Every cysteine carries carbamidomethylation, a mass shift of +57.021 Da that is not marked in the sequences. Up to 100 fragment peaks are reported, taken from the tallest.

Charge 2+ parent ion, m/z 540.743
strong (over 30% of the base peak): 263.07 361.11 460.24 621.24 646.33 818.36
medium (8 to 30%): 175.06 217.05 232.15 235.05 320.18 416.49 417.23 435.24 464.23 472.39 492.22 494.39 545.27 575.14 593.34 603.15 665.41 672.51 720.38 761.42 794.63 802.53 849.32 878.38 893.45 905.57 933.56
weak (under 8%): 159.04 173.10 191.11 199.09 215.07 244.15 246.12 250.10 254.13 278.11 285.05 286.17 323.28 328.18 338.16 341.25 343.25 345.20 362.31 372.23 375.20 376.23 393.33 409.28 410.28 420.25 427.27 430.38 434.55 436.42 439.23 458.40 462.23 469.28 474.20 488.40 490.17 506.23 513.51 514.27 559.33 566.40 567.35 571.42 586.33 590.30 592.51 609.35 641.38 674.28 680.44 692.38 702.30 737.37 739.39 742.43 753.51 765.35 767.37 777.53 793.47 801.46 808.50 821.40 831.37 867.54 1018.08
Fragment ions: y4 460.24, y7 818.36, y5 646.33, y3 361.11, b2 263.07, b5 621.24, y2 232.15, b6 720.38, b4 435.24, b5-H2O 603.15, a2 235.05, a8 878.38, b4-H2O 417.23, y1 175.06, y8 933.56, y6 761.42, b7 849.32, b3 320.18, b7-H2O 831.37, b6-H2O 702.30, b4 iso1 436.42, y2-NH3 215.07, W immonium 159.04, a7 821.40
Best candidate: FDGDWVEGR
Match confidence: 99%
Modified residues: none
Elemental formula: C48H65N13O16
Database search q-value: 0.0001
Neutral mass: 1079.471 Da

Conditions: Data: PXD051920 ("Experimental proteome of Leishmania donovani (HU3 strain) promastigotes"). The sample analysed here came from Leishmania donovani. Sample conditions: strain: HU3; material: promastigote cells; time: mid-logarithmic growth phase; medium: RPMI with 10% fetal bovine serum and hemin. The sample was digested using trypsin. Instrument for these spectra: LTQ Orbitrap Velos. Fragment m/z values are accurate only to about 0.5.